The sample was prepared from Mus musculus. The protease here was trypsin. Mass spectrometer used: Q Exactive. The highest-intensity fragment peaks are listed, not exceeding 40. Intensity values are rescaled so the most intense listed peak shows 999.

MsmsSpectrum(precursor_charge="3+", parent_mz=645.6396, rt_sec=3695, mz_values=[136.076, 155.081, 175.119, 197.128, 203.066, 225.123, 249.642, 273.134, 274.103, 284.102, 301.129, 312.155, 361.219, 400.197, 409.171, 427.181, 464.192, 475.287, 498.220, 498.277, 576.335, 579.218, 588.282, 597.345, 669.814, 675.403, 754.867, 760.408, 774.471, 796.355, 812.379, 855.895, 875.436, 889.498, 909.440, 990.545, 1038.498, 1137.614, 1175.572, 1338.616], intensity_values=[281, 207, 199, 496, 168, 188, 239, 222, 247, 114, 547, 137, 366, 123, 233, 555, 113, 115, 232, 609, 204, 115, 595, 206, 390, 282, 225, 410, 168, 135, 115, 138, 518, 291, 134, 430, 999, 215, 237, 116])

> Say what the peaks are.
1038.498	y(8)
498.277	y(4)
588.282	y(9)^2+
427.181	b(4)
301.129	int(YH)
875.436	y(7)
197.128	a(2)
760.408	y(6)
669.814	y(10)^2+
361.219	y(3)
136.076	Y immonium
274.103	int(SDA)
249.642	y(4)^2+
409.171	b(4)-H2O
498.220	b(5)
754.867	y(12)^2+
273.134	int(YH-CO)
597.345	y(5)
175.119	y(1)
225.123	b(2)
203.066	int(SD)
855.895	y(14)^2+
312.155	b(3)
400.197	int(VYH)
1338.616	y(10)
812.379	y(13)^2+
579.218	int(YHYD)
464.192	int(YHY)

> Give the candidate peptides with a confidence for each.
- [-17.0265]-QLSDAVYHYDYVHSVR - near certain, 99%

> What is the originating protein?
Nebulin (Neb, A0A571BF58), residues 5632 to 5647.

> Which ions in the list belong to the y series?
y1, y3, y4, y5, y6, y7, y8, y9, y10, y12, y13 and y14.

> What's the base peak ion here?
Assignment for m/z 1038.498: y(8), i.e. the last 8 residues (YDYVHSVR), charge 1+.

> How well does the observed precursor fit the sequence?
+0.6 ppm, based on a calculated m/z of 645.6392.